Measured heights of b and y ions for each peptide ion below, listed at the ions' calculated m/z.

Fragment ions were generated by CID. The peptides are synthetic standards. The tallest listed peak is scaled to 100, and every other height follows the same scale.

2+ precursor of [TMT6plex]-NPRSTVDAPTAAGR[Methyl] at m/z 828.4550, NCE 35
344.213 <22> "b1"
388.230 <2> "y4"
436.235 <2> "y9²⁺"
441.266 <2> "b2"
489.278 <2> "y5"
500.275 <6> "b7²⁺"
535.793 <2> "b8²⁺"
584.320 <2> "b9²⁺"
586.331 <3> "y6"
597.367 <2> "b3"
608.326 <4> "y12²⁺"
634.843 <5> "b10²⁺"
656.852 <10> "y13²⁺"
657.368 <100> "y7"
670.362 <6> "b11²⁺"
684.399 <2> "b4"
705.881 <7> "b12²⁺"
734.391 <17> "b13²⁺"
772.395 <4> "y8"
785.447 <6> "b5"
871.463 <3> "y9"
884.515 <2> "b6"
972.511 <3> "y10"
999.542 <100> "b7"
1059.543 <5> "y11"
1070.579 <3> "b8"
1312.697 <4> "y13"
1410.754 <3> "b12"
1467.775 <5> "b13"

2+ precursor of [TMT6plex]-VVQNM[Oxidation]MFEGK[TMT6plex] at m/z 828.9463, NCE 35
329.239 <50> "b1"
428.307 <50> "b2"
433.297 <100> "y2"
556.366 <50> "b3"
1224.595 <50> "b8"
1328.654 <50> "y9"

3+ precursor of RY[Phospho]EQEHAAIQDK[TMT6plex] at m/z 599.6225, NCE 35
246.155 <1> "y2²⁺"
310.184 <2> "y3²⁺"
366.726 <2> "y4²⁺"
376.276 <35> "y1"
393.645 <1> "b5²⁺"
400.138 <3> "b2"
402.245 <1> "y5²⁺"
437.763 <2> "y6²⁺"
462.174 <63> "b6²⁺"
491.303 <33> "y2"
497.693 <100> "b7²⁺"
506.293 <17> "y7²⁺"
529.181 <11> "b3"
533.211 <88> "b8²⁺"
570.814 <23> "y8²⁺"
589.753 <41> "b9²⁺"
619.361 <65> "y3"
634.843 <3> "y9²⁺"
653.782 <39> "b10²⁺"
657.239 <5> "b4"
699.365 <3> "y10²⁺"
711.296 <22> "b11²⁺"
732.445 <40> "y4"
786.282 <19> "b5"
803.482 <35> "y5"
820.880 <3> "y11²⁺"
874.520 <16> "y6"
923.341 <9> "b6"
994.378 <3> "b7"
1011.578 <1> "y7"
1065.415 <1> "b8"

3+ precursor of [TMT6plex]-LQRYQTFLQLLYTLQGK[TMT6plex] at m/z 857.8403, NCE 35
343.254 <9> "b1"
376.276 <24> "y1"
388.247 <1> "y5²⁺"
433.297 <35> "y2"
469.779 <2> "y6²⁺"
471.313 <2> "b2"
510.295 <1> "b6²⁺"
526.321 <2> "y7²⁺"
561.356 <43> "y3"
582.863 <2> "y8²⁺"
583.830 <8> "b7²⁺"
627.414 <4> "b3"
640.372 <15> "b8²⁺"
674.440 <26> "y4"
703.434 <10> "y10²⁺"
704.401 <50> "b9²⁺"
760.943 <50> "b10²⁺"
775.488 <38> "y5"
776.969 <5> "y11²⁺"
790.477 <5> "b4"
817.485 <100> "b11²⁺"
827.492 <6> "y12²⁺"
899.017 <66> "b12²⁺"
918.536 <4> "b5"
938.551 <41> "y6"
949.541 <51> "b13²⁺"
973.053 <2> "y14²⁺"
1006.083 <15> "b14²⁺"
1019.584 <4> "b6"
1051.104 <4> "y15²⁺"
1051.635 <14> "y7"
1070.112 <75> "b15²⁺"
1098.623 <15> "b16²⁺"
1115.133 <6> "y16²⁺"
1164.719 <11> "y8"
1166.652 <4> "b7"
1279.736 <4> "b8"
1292.778 <2> "y9"
1407.795 <2> "b9"
1520.879 <5> "b10"
1633.963 <2> "b11"

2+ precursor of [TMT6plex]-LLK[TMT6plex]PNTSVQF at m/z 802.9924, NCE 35
294.145 <2> "y2"
343.254 <9> "b1"
393.213 <2> "y3"
456.338 <8> "b2"
512.850 <9> "b5²⁺"
563.373 <15> "b6²⁺"
606.889 <67> "b7²⁺"
656.424 <80> "b8²⁺"
720.453 <100> "b9²⁺"
792.389 <10> "y7"
813.596 <32> "b3"
1024.692 <4> "b5"
1125.740 <3> "b6"
1149.646 <9> "y8"
1212.772 <5> "b7"
1262.731 <9> "y9"
1311.840 <13> "b8"

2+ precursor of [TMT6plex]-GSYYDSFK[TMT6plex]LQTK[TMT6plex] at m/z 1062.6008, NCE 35
477.323 <12> "y2"
537.287 <12> "b3"
605.382 <12> "y3"
655.416 <62> "y7²⁺"
718.466 <25> "y4"
815.377 <100> "b5"
824.443 <12> "b10²⁺"
1309.824 <88> "y7"
1406.736 <12> "b8"
1519.820 <12> "b9"

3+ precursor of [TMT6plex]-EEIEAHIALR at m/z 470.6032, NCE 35
175.119 <21> "y1"
288.203 <8> "y2"
305.195 <65> "y5²⁺"
340.714 <99> "y6²⁺"
359.240 <100> "y3"
405.235 <7> "y7²⁺"
472.324 <1> "y4"
488.255 <37> "b2"
526.285 <31> "b7²⁺"
561.803 <27> "b8²⁺"
601.339 <27> "b3"
609.383 <34> "y5"
618.345 <10> "b9²⁺"
680.420 <20> "y6"
730.382 <90> "b4"
801.419 <88> "b5"
809.463 <4> "y7"
938.478 <2> "b6"

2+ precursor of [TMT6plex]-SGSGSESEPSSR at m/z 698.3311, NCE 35
262.151 <2> "y2"
317.202 <3> "b1"
374.224 <2> "b2"
446.236 <73> "y4"
461.256 <4> "b3"
518.277 <1> "b4"
575.278 <1> "y5"
605.309 <6> "b5"
662.310 <22> "y6"
734.352 <19> "b6"
791.353 <2> "y7"
821.384 <11> "b7"
878.385 <2> "y8"
935.406 <4> "y9"
950.426 <100> "b8"
1022.439 <3> "y10"
1047.479 <1> "b9"
1079.460 <7> "y11"
1134.511 <3> "b10"
1221.543 <6> "b11"